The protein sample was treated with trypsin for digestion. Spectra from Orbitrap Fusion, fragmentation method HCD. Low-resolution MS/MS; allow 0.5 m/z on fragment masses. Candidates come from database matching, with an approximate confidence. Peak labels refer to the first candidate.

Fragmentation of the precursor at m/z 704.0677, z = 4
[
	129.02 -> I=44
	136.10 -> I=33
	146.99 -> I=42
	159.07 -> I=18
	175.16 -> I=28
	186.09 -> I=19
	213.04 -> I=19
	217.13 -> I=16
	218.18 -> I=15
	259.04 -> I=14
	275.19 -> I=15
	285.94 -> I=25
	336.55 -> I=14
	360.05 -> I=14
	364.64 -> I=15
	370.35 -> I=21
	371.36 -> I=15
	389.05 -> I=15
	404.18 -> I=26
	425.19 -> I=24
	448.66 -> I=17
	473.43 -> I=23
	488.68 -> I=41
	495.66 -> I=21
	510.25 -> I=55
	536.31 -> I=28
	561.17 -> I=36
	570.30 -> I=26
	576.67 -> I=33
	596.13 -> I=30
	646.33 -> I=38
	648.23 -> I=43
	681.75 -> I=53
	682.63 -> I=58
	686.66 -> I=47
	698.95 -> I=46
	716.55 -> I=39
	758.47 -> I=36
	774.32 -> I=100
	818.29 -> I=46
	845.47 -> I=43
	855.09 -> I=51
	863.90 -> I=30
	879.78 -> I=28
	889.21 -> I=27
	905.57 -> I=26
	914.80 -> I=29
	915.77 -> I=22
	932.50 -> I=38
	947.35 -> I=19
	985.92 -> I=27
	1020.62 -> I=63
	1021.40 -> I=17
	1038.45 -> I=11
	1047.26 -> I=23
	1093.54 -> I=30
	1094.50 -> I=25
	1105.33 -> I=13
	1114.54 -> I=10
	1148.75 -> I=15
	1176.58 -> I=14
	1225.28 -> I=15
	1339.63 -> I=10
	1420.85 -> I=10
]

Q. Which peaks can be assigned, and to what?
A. y1-H2O 129.02; immonium Y 136.10; y1 or a2 146.99; immonium W 159.07; b2 175.16; y2 275.19; y5-NH3 or y15-H2O+++ 570.30; y15+++ 576.67; b5 646.33; y17+++ 648.23; y7 758.47; b6 774.32; y8 845.47; y15++ 863.90; y16-H2O++ 905.57; y16++ 914.80; y9 932.50; y18++ 1020.62; y11 1176.58; y12 1339.63

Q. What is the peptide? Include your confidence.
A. SSERWQPDTEEEYEDSSGNVVNKK
Match probability: 99%

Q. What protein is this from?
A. LOC495359 protein (sf3a3.S, Q5U561), residues 467 to 490; number of other genes with the same peptide: 1.

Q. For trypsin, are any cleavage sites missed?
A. Cleavage was missed after R4 and K23, for a total of 2.